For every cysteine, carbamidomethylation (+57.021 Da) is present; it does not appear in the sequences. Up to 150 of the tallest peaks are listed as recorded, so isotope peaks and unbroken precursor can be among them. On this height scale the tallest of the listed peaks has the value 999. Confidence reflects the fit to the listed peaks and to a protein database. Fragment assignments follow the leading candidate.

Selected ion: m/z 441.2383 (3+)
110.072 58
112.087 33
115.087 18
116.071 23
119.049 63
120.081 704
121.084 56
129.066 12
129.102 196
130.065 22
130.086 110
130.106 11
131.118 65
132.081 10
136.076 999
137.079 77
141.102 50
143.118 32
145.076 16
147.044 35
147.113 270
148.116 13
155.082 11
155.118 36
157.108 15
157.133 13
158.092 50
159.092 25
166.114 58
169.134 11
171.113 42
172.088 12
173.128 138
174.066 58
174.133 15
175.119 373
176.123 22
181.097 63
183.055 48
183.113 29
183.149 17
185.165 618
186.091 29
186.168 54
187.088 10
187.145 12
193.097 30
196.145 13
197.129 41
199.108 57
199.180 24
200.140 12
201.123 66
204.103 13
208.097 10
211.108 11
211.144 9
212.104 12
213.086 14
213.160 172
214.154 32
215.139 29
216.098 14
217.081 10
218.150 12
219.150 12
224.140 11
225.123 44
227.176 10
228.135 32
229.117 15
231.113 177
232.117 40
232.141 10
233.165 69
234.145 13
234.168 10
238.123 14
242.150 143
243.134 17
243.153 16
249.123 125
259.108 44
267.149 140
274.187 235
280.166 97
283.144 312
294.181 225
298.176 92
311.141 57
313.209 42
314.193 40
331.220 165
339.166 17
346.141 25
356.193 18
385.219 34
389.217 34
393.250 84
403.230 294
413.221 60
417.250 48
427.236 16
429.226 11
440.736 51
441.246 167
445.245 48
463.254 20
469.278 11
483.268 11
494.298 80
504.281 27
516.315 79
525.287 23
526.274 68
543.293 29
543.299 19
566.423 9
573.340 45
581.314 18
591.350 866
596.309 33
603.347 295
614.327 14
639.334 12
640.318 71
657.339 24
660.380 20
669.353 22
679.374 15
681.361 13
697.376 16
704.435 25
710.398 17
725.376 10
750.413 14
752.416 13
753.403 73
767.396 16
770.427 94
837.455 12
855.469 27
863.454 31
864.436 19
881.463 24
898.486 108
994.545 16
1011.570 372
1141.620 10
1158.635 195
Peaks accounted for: y1 +R at 175.119, y2 +R at 331.220, y2++ at 166.114, y4 +PD at 543.299, y5 +N at 657.339, y6 +L at 770.427, y7 +Q at 898.486, y8 +L at 1011.570, y9 +F at 1158.635, b2 +YF at 311.141, y1-H2O at 157.108, y1-NH3 at 158.092, y2-H2O at 313.209, y2-NH3 at 314.193, y4-H2O at 525.287, y4-NH3 at 526.274, y5-H2O at 639.334, y5-NH3 at 640.318, y6-H2O at 752.416, y6-NH3 at 753.403, y7-NH3 at 881.463, y8-NH3 at 994.545, y9-NH3 at 1141.620, a2 at 283.144, internal QLN at 356.193, internal FLQ at 389.217, internal LQLN at 469.278, imm R-NH3 at 112.087, imm F at 120.081, imm Y at 136.076, imm F isotope at 121.084, imm Y isotope at 137.079, y1 isotope at 176.123
Peptide matches:
* YFLQLNPDRR (0.99)
Molecular formula: C60H92N18O16
Calculated monoisotopic mass: 1320.6939 Da
Precursor mass error: -0.6 ppm
Share of listed intensity explained: 37%
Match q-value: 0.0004
Observed mass: 1320.693 Da
Residues whose order the peaks leave open: P7-D8

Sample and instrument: The study's record names Spodoptera frugiperda and Trichoplusia ni. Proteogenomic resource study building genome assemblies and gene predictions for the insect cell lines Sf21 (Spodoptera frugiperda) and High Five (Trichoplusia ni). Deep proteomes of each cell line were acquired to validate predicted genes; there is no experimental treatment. Experimental condition: strain: Sf21; material: cells; extract: tryptic peptides, high pH reversed-phase prefractionated; method: MaxQuant Andromeda peak list, HCD FTMS. Proteins were proteolysed with trypsin. Peaks come from MaxQuant's processed lists, in which most multiply charged fragments are given as 1+.